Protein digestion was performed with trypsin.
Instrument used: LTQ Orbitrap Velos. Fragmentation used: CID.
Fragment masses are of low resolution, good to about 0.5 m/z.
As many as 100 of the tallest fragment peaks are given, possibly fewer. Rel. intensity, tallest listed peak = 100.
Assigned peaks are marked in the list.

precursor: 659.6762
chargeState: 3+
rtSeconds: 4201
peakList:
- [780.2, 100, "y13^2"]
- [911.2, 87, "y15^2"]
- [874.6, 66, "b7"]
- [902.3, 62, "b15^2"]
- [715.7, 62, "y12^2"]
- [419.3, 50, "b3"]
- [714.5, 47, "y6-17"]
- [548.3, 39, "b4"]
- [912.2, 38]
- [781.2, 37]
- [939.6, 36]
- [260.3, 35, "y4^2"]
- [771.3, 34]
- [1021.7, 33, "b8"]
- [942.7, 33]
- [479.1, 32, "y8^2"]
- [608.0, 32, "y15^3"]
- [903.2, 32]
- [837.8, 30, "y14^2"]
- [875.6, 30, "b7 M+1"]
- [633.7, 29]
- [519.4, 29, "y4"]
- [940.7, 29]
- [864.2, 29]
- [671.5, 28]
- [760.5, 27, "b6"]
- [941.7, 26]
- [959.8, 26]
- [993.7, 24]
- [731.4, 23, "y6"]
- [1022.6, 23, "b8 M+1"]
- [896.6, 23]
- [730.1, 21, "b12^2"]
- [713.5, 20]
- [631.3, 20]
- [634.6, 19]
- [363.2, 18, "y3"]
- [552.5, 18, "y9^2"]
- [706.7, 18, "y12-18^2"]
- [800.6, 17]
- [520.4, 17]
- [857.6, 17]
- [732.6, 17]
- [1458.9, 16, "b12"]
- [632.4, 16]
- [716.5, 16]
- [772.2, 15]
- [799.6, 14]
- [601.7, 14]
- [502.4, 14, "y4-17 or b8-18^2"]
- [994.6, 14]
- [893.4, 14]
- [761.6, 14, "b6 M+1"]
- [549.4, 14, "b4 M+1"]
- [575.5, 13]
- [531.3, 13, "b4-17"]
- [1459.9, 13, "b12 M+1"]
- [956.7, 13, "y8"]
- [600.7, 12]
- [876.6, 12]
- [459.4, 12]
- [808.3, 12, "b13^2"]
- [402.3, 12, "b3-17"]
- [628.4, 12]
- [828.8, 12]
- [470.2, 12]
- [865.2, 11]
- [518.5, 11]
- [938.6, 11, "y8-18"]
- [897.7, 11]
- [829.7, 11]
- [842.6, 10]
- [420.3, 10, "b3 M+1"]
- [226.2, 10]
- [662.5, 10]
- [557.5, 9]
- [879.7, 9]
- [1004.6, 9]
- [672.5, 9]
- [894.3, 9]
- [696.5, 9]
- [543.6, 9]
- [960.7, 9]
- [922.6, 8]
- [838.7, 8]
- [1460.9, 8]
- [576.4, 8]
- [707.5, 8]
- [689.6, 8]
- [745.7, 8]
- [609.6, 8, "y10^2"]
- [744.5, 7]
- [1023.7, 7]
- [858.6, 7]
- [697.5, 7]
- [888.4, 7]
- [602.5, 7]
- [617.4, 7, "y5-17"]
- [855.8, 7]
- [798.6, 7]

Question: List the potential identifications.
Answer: RFDEIVNFPKPDRGMR
Assignment confidence: 0.99
Lower-ranked matches: none